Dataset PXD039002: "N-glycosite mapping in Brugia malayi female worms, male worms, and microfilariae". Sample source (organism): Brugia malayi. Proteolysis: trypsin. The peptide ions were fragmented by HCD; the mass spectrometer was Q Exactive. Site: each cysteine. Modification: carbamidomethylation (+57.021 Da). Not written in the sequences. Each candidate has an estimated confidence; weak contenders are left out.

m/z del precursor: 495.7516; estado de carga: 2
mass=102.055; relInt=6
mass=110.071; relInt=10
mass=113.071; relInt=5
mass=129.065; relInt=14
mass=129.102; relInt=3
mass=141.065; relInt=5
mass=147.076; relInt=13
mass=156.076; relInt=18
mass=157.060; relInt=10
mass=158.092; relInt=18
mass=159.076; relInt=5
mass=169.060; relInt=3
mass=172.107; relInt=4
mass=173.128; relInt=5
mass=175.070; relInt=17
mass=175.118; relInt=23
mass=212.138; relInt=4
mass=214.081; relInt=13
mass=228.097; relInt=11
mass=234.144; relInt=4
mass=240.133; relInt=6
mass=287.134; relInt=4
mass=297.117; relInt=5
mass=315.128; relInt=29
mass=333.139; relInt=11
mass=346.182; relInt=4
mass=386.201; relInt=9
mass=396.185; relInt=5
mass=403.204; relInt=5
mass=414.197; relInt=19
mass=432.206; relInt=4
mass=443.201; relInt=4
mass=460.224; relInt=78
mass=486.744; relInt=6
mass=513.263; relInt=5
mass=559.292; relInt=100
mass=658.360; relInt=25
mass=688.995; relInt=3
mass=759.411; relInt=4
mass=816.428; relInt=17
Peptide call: SSGTVVGGGGGR
ID confidence: high, 99%
Mods: none | Monoisotopic mass: 989.4890 Da | Precursor error: -0.4 ppm | Share of listed intensity explained: 78% | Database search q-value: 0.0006 | Organism: Brugia malayi | Observed mass: 989.489 Da | Cleavage: one end was not made by the enzyme | Order not shown by the fragments: none
Matched peaks: 559.29 y7; 460.22 y6; 315.13 b4-H2O; 658.36 y8; 175.12 y1; 414.20 b5-H2O; 158.09 y1-NH3; 175.07 b2; 816.43 y10; 147.08 a2; 214.08 b3-H2O; 333.14 b4; 157.06 b2-H2O; 486.74 parent-H2O 2+; 159.08 GT internal; 513.26 b6-H2O; 403.20 y5; 141.07 GT-H2O internal; 432.21 b5; 759.41 y9; 443.20 y6-NH3; 346.18 y4